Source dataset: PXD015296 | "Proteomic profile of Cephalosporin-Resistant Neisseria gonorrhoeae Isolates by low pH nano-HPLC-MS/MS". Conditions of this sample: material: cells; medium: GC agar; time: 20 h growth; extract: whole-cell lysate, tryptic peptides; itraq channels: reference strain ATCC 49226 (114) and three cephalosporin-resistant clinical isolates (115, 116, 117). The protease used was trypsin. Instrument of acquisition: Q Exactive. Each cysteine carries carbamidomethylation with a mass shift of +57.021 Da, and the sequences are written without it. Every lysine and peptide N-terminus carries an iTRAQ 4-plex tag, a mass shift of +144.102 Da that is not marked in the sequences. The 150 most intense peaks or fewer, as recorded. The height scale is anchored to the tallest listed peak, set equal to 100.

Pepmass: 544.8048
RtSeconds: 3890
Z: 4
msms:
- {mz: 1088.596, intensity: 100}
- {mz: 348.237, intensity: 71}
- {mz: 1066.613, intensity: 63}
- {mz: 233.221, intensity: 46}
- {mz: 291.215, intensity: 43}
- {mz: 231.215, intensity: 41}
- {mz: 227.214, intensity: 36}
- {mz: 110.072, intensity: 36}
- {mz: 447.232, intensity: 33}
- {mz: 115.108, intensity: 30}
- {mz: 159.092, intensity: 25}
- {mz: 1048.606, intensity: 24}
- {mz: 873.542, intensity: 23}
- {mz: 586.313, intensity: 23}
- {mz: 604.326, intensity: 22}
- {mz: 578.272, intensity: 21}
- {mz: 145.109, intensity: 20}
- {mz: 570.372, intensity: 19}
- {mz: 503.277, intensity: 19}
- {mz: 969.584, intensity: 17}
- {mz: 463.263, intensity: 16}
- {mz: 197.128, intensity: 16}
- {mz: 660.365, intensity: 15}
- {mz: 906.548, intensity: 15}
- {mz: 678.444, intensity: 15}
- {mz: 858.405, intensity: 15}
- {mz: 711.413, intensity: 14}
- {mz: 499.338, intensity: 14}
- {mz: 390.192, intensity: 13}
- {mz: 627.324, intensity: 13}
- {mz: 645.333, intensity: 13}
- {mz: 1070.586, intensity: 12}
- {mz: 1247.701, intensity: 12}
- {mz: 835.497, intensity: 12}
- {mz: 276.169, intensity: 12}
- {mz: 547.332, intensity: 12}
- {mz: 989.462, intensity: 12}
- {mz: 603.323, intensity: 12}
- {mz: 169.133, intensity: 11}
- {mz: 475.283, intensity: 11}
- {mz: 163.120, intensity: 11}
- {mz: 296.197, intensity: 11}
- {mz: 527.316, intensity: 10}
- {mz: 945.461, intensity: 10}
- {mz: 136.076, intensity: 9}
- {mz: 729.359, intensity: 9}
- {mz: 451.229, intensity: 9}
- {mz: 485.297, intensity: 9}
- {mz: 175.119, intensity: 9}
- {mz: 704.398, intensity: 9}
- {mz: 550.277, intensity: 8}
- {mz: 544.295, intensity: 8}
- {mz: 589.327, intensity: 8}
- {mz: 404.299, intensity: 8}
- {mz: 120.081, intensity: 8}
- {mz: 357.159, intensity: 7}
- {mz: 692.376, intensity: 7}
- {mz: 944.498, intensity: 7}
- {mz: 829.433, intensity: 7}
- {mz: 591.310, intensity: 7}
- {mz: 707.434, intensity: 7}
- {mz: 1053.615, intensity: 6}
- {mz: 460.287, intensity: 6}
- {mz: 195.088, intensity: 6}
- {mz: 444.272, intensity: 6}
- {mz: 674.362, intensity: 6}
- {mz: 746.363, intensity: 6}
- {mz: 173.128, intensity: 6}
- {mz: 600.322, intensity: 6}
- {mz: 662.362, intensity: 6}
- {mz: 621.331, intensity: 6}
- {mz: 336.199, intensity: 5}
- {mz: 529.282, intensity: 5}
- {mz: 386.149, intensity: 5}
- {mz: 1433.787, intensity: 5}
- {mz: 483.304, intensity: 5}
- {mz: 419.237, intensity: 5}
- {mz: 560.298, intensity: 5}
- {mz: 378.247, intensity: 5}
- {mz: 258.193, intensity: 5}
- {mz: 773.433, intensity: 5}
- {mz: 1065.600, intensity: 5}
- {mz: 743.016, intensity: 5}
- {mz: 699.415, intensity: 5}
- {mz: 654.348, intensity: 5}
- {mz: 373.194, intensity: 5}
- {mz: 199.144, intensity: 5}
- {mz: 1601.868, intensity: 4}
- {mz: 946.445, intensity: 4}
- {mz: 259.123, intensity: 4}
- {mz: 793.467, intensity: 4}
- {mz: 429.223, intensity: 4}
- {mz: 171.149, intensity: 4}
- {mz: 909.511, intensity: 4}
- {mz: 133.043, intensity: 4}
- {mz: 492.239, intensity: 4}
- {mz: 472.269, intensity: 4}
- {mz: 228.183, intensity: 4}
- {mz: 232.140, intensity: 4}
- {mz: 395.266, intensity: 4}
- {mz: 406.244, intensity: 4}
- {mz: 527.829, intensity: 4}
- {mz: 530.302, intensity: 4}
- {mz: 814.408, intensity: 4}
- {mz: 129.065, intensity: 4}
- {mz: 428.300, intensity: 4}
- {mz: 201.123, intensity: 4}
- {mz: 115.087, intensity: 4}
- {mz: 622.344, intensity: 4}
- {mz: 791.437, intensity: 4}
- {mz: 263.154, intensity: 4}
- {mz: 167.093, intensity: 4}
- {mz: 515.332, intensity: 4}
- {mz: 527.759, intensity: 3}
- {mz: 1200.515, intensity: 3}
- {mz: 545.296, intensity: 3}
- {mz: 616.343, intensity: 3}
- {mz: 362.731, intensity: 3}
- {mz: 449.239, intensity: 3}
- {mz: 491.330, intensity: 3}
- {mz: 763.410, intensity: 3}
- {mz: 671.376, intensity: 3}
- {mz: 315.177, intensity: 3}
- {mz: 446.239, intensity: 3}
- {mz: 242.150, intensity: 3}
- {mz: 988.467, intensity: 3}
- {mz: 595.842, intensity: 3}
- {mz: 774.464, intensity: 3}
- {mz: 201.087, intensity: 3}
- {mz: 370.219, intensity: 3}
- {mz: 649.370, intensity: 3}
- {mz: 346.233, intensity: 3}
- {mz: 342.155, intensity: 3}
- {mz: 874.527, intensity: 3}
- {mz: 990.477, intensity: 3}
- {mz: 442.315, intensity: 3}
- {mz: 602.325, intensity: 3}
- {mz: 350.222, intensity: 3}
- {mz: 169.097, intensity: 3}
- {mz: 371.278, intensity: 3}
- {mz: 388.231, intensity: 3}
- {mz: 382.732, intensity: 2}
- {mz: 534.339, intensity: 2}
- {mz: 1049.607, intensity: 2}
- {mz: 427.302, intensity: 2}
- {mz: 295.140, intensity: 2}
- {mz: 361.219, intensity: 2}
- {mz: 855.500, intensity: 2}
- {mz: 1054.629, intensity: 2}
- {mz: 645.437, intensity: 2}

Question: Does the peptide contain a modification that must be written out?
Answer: None to report.

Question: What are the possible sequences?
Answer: ILGAAHQIQLNSDWHGK
Estimated confidence: very strong

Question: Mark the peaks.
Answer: immonium H at 110.072, reporter ion at 115.108, cleaved tag at 145.109, immonium W at 159.092, b1 at 258.193, y1 at 291.215, y2 at 348.237, b2 at 371.278, b3 at 428.300, y3 at 485.297, b4 at 499.338, b9-NH3^2 at 530.302, b5 at 570.372, y4-NH3 at 654.348, y4 at 671.376, b6 at 707.434, b7 at 835.497, p^2 at 1088.596

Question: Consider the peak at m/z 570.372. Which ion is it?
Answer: What appears at m/z 570.372 is b5, namely the first 5 residues (ILGAA), charge 1+.

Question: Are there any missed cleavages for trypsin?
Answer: No missed sites.

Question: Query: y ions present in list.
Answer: y1, y2, y3 and y4.